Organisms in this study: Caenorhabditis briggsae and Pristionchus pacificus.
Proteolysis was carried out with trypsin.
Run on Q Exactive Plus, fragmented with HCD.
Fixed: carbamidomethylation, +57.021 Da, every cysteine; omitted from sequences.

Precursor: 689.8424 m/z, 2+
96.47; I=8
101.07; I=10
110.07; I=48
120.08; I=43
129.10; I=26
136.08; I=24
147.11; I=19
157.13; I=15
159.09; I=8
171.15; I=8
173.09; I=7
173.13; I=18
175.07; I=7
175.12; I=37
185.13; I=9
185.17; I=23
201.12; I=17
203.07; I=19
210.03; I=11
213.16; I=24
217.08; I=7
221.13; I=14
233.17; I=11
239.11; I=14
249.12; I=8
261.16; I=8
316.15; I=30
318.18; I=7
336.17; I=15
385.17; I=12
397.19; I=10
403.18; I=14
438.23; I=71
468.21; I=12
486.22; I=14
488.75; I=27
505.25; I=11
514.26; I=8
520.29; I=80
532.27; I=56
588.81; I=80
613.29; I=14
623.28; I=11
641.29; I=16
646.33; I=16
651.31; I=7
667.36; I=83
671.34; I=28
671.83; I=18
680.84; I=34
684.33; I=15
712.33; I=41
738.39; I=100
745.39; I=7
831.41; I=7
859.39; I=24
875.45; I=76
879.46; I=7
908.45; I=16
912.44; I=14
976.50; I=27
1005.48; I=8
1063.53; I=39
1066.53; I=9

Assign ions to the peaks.
y6 at 738.39, y5 at 667.36, y10^2 at 588.81, y4 at 520.29, y7 at 875.45, y7^2 at 438.23, y9^2 at 532.27, imm H at 110.07, imm F at 120.08, b7 at 712.33, y9 at 1063.53, y1 at 175.12, parent-H2O^2 at 680.84, b3 at 316.15, y8^2 at 488.75, y8 at 976.50, b8 at 859.39, b2 at 203.07, internal IS-CO at 173.13, internal IS at 201.12, b6 at 641.29, y11^2 at 646.33, a7 at 684.33, internal TH at 239.11, internal TF-CO at 221.13, b5-H2O at 486.22, b4 at 403.18, b4-H2O at 385.17, b6-H2O at 623.28, internal STHA at 397.19, internal TF at 249.12, a2 at 175.07

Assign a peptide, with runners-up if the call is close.
SDISTHAFPTFR, 0.99

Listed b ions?
b2, b3, b4, b6, b7 and b8.

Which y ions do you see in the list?
y1, y4, y5, y6, y7, y8, y9, y10 and y11.

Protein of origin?
Medium-chain acyl-CoA ligase ACSF2, mitochondrial (WBGene00280582, A0A2A6C0G3, Pristionchus pacificus), residues 204 to 215.

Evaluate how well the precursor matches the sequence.
The error is +1.8 ppm relative to the theoretical m/z of 689.8411.